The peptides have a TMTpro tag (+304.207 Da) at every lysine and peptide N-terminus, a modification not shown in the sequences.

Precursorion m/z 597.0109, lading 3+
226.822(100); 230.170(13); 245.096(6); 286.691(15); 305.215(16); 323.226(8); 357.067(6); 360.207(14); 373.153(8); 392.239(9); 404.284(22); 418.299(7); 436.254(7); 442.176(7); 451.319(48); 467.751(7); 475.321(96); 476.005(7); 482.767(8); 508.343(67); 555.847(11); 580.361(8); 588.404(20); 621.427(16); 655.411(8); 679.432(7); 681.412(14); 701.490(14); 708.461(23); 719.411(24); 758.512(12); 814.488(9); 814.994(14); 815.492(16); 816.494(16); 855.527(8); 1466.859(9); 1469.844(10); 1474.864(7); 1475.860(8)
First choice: VAPM[Oxidation]QSFSLGK
Confidence: firm
Molecular formula: C68[13C]14H135N15[15N]4O22S; Intensity explained: 47%; Bond coverage: 8 of 10; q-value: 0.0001; Measured neutral mass: 1788.011 Da
Marked peaks: 245.096 = int(PM[Oxidation]), 305.215 = whole tag, 373.153 = int(PM[Oxidation]Q), 404.284 = b1, 451.319 = y1, 475.321 = b2, 508.343 = y2, 621.427 = y3, 655.411 = b4-CH4SO, 708.461 = y4, 719.411 = b4, 855.527 = y5

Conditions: The protease used was trypsin. These spectra were measured on Orbitrap Fusion Lumos.